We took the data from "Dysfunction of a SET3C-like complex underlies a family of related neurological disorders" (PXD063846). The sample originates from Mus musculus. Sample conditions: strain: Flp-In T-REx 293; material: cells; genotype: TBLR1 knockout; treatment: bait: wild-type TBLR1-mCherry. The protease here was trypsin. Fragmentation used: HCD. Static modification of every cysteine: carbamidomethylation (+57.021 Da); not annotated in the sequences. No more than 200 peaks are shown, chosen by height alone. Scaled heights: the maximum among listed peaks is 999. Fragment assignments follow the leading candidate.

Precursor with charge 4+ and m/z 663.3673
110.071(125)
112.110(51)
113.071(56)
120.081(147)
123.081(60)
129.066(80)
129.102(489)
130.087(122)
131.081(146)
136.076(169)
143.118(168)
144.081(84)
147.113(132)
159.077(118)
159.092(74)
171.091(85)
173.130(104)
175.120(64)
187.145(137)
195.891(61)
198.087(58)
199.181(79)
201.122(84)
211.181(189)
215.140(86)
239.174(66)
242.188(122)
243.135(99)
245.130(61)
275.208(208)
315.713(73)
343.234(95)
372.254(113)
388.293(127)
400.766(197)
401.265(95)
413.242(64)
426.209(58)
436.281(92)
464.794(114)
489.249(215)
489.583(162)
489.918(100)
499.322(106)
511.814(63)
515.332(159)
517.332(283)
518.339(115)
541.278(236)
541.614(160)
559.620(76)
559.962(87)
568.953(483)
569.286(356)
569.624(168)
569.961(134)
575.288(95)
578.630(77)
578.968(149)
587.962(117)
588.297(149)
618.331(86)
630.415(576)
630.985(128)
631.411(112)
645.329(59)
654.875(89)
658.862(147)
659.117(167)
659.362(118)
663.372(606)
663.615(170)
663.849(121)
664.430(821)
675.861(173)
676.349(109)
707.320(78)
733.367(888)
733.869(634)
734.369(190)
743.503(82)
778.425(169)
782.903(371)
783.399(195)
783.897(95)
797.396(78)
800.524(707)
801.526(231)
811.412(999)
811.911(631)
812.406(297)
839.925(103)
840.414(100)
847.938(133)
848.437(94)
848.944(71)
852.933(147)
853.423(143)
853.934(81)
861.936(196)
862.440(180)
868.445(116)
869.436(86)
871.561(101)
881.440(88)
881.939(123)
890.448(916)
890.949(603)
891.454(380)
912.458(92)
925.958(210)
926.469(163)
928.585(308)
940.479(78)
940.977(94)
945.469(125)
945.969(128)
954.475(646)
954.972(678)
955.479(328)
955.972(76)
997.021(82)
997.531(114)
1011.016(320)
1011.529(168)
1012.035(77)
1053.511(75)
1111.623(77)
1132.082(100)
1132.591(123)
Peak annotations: y1 (147.113) | y2 (275.208) | y3 (388.293) | y4 (517.332) | y5 (630.415) | y5++ (315.713) | y6 (743.503) | y6++ (372.254) | y7 (800.524) | y7++ (400.766) | y8 (871.561) | y8++ (436.281) | y9 (928.585) | y9++ (464.794) | b2 (239.174) | b11++ (675.861) | b12++ (733.367) | b12+++ (489.249) | b13++ (782.903) | b14++ (811.412) | b14+++ (541.278) | b15++ (861.936) | b16++ (890.448) | b17++ (925.958) | b18++ (954.475) | b19++ (1011.016) | b21++ (1132.082) | y1-H2O (129.102) | y1-NH3 (130.087) | y4-H2O (499.322) | b15-H2O++ (852.933) | b15-NH3++ (853.423) | b16-H2O++ (881.440) | b16-NH3++ (881.939) | b18-H2O++ (945.469) | a1 (112.110) | a2 (211.181) | precursor-H2O++++ (658.862) | int(GA) (129.066) | int(GT-CO) (131.081) | int(GT) (159.077) | int(EL-CO) (215.140) | int(IK) (242.188) | int(EL) (243.135) | int(GLLE) (413.242) | y7++ isotope (401.265) | b12+++ isotope (489.583) | b12+++ 2nd isotope (489.918) | y4 isotope (518.339) | b14+++ isotope (541.614) | precursor-H2O++++ isotope (659.117) | precursor-H2O++++ 2nd isotope (659.362) | b12++ isotope (733.869) | b12++ 2nd isotope (734.369) | b13++ isotope (783.399) | b13++ 2nd isotope (783.897) | y7 isotope (801.526) | b14++ isotope (811.911) | b14++ 2nd isotope (812.406) | b15++ isotope (862.440) | b16++ isotope (890.949) | b16++ 2nd isotope (891.454) | b18-H2O++ isotope (945.969) | b18++ isotope (954.972) | b18++ 2nd isotope (955.479) | b18++ 3rd isotope (955.972) | b21++ isotope (1132.591)
Peptide: [Delta:H(2)C(2)]-IVSRPEELREDDVGTGAGLLEIKK (likely, 75%)
Measured neutral mass: 2649.440 Da